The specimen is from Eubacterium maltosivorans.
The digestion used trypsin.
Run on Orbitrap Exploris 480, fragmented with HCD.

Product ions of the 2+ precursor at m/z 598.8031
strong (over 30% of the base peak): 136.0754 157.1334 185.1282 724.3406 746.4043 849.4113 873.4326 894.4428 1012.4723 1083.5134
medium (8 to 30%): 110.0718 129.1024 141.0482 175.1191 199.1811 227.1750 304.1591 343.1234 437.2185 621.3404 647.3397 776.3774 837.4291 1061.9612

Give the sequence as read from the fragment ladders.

In neutral form, the 2+ precursor at m/z 598.8031 has a mass of 1195.592 Da.

y ladder, starting at 19.018 for water plus a proton, read from the C-terminus:
y1 175.1191: +156.1013 = R
y2 304.1591: +129.0400 = E
y? 746.4043: +442.2452 = unidentified residues
y? 849.4113: +103.0070 = C
y? 1012.4723: +163.0610 = Y
y? 1083.5134: +71.0411 = A
The whole peptide (MH+) lies 113.09 above the last y ion, matching L/I

Sequence with mass gaps: LAYC[gap 442.2452]ER. L = Leu or Ile.

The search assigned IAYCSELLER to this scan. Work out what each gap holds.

The gap of 442.2452 is SELL, calculated 442.243.
Calculated mass 1195.591 Da; observed 1195.592 Da.

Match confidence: 0.99
Annotated peaks:
mz,ion
136.0754,imm Y
157.1334,a2
175.1191,y1
185.1282,b2
199.1811,LL-CO internal
227.1750,LL internal
304.1591,y2
746.4043,y6
849.4113,y7
1012.4723,y8
1083.5134,y9